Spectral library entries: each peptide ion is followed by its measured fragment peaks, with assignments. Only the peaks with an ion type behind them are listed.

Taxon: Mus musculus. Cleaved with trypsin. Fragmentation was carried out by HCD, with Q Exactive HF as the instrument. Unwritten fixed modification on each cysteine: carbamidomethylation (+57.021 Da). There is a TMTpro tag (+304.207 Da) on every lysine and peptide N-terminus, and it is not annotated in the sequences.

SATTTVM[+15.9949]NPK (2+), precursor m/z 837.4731
305.215	22	intact tag
364.251	6	a(1)
392.246	26	b(1)
435.289	5	a(2)
445.273	4	b(2)-H2O
451.320	20	y(1)
463.284	17	b(2)
530.363	3	y(2)-H2O
536.337	3	a(3)
546.321	4	b(3)-H2O
548.373	100	y(2)
564.332	19	b(3)
637.384	4	a(4)
645.389	3	y(3)-NH3
647.369	7	b(4)-H2O
662.416	11	y(3)
665.380	15	b(4)
738.434	5	a(5)
745.453	18	y(4)-CH4SO
748.417	21	b(5)-H2O
766.427	22	b(5)
805.475	13	precursor-CH4SO(2+)
809.450	3	y(4)
844.522	5	y(5)-CH4SO
847.485	13	b(6)-H2O
865.495	18	b(6)
945.568	3	y(6)-CH4SO
948.533	12	b(7)-CH4SO
1012.531	3	b(7)
1062.576	17	b(8)-CH4SO
1126.576	3	b(8)
Conf.: confident

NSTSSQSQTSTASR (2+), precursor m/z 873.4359
158.092	44	y(1)-NH3
175.119	98	y(1)
245.124	28	y(2)-NH3
305.214	39	intact tag
316.162	20	y(3)-NH3
333.188	20	y(3)
361.172	20	internal TSTA
391.263	17	a(1)
419.257	100	b(1)
434.237	30	y(4)
506.289	51	b(2)
521.268	31	y(5)
607.338	53	b(3)
622.315	35	y(6)
694.370	52	b(4)
750.373	26	y(7)
781.401	40	b(5)
837.405	45	y(8)
864.429	26	precursor-H2O(2+)
909.459	31	b(6)
996.491	34	b(7)
1052.500	18	y(10)
1124.549	21	b(8)
1139.525	36	y(11)
1240.572	37	y(12)
1327.610	62	y(13)
Conf.: confident

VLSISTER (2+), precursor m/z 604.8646
157.109	7	y(1)-H2O
158.093	21	y(1)-NH3
175.119	100	y(1)
287.135	9	y(2)-NH3
304.162	10	y(2)
305.214	45	intact tag
376.288	29	a(1)
387.199	5	y(3)-H2O
388.183	9	y(3)-NH3
404.283	55	b(1)
405.210	9	y(3)
475.215	9	y(4)-NH3
492.243	11	y(4)
517.368	27	b(2)
586.389	22	b(3)-H2O
692.359	13	y(6)
699.474	10	b(4)-H2O
717.485	10	b(4)
786.506	10	b(5)-H2O
804.516	8	b(5)
805.442	23	y(7)
Conf.: confident